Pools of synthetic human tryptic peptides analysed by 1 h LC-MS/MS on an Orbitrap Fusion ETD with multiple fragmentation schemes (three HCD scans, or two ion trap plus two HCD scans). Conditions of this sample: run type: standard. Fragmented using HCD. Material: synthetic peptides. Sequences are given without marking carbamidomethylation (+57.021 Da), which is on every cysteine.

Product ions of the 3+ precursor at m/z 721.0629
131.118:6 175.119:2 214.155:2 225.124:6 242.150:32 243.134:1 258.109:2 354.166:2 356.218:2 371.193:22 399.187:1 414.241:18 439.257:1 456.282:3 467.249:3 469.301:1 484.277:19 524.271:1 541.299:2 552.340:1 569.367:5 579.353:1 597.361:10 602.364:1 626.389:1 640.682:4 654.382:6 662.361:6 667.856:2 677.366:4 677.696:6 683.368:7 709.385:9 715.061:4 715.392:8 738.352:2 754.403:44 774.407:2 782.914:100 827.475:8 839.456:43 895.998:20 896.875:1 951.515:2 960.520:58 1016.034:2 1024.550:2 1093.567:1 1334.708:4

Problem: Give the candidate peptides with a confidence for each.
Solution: LQELLGPSPQRDPQAVKER (confidence 99%)

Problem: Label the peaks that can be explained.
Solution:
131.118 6 n/a
175.119 2 y1
214.155 2 a2
225.124 6 b2-NH3
242.150 32 b2
243.134 1 internal EL
258.109 2 internal QE
354.166 2 b3-NH3
356.218 2 internal ELL
371.193 22 b3
399.187 1 n/a
414.241 18 y7++
439.257 1 n/a
456.282 3 a4
467.249 3 b4-NH3
469.301 1 n/a
484.277 19 b4
524.271 1 n/a
541.299 2 n/a
552.340 1 n/a
569.367 5 a5
579.353 1 b5-H2O
597.361 10 b5
602.364 1 y5
626.389 1 a6
640.682 4 y17+++
654.382 6 b6
662.361 6 y11++
667.856 2 b12++
677.366 4 n/a
677.696 6 n/a
683.368 7 y18+++
709.385 9 n/a
715.061 4 parent-H2O+++
715.392 8 parent-NH3+++
738.352 2 n/a
754.403 44 y13++
774.407 2 y14-NH3++
782.914 100 y14++
827.475 8 y7
839.456 43 y15++
895.998 20 y16++
896.875 1 n/a
951.515 2 y17-H2O++
960.520 58 y17++
1016.034 2 y18-NH3++
1024.550 2 y18++
1093.567 1 n/a
1334.708 4 b12